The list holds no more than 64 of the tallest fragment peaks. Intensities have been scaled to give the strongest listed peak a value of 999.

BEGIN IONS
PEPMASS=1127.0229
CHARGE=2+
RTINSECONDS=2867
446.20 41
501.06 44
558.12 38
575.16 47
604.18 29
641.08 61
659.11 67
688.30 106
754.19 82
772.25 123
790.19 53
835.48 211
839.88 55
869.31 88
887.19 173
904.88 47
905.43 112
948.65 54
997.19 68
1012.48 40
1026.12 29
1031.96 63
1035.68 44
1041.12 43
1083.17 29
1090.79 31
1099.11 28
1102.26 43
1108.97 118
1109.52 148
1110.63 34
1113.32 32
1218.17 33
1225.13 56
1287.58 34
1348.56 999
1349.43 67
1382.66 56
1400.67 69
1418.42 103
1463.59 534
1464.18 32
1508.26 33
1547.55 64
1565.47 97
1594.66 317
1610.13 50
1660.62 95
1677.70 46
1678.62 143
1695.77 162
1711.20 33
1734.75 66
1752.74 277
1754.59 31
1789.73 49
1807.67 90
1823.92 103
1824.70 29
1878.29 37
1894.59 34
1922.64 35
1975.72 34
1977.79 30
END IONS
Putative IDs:
1. GDWAAGTMDPESSIFIEDAIK (confident)
Theoretical neutral mass: 2252.0307 Da; Bond coverage: 12 of 20; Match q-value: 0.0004; Protein's organism: Homo sapiens; Specificity: one end was not made by the enzyme; Residues whose order the peaks leave open: G1-D2, W3-A4, P10-I14, A19-K21
Peak annotations: y4 at 446.20; y5 at 575.16; y6 at 688.30; y7 at 835.48; y12 at 1348.56; y13 at 1463.59; y14 at 1594.66; y15 at 1695.77; y16 at 1752.74; y17 at 1823.92; y19^2 at 1041.12; b5 at 501.06; b6 at 558.12; b7 at 659.11; b8 at 790.19; b9 at 905.43; b14 at 1418.42; b15 at 1565.47; b16 at 1678.62; b17 at 1807.67; b18 at 1922.64; y15-H2O at 1677.70; y16-H2O at 1734.75; y19-H2O^2 at 1031.96; b7-H2O at 641.08; b8-H2O at 772.25; b9-H2O at 887.19; b11-H2O at 1113.32; b15-H2O at 1547.55; b16-H2O at 1660.62; b17-H2O at 1789.73; b19-H2O at 1975.72; y12 13C at 1349.43

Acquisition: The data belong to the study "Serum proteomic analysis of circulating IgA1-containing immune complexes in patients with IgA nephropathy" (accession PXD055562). The sample originates from Homo sapiens. Proteins were cut into peptides with trypsin. MS instrument: LTQ Orbitrap Velos. Expect fragment mass errors of up to 0.5 m/z.